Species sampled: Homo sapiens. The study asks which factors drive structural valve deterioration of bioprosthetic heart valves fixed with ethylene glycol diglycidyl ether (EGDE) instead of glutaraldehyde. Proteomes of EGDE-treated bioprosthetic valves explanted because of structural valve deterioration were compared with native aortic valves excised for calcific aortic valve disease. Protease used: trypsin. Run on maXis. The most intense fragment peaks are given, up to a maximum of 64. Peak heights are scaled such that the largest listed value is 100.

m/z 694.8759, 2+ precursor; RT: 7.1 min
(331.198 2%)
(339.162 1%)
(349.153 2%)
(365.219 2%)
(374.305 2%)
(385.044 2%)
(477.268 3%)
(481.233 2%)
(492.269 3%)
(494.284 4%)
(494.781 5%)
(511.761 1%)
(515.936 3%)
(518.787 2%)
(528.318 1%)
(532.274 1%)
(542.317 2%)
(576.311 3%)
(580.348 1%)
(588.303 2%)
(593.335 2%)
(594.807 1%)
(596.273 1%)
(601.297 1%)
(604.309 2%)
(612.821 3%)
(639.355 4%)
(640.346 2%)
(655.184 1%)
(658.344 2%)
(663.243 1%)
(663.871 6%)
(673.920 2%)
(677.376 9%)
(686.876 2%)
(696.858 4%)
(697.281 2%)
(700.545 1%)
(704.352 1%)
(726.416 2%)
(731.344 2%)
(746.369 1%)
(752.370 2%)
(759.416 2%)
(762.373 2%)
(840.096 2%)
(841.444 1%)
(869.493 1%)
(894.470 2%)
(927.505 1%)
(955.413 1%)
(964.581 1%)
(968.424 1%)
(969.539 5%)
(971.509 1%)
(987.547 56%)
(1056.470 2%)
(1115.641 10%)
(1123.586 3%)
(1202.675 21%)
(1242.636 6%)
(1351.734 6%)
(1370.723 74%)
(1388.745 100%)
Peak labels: 1388.745 (precursor); 987.547 (y9); 1202.675 (y11); 1115.641 (y10); 1242.636 (b11); 969.539 (y9-H2O); 612.821 (b11-H2O^2); 1123.586 (b10-H2O); 477.268 (y4); 894.470 (b8-H2O); 588.303 (y5-NH3); 331.198 (y3-H2O)
Peptide: [Carbamidomethyl]-ESKPLTAQQTTK (long shot, 20%); E[Carbamidomethyl]SKPLTAQQTTK (long shot, 20%)
The site of the modification is ambiguous.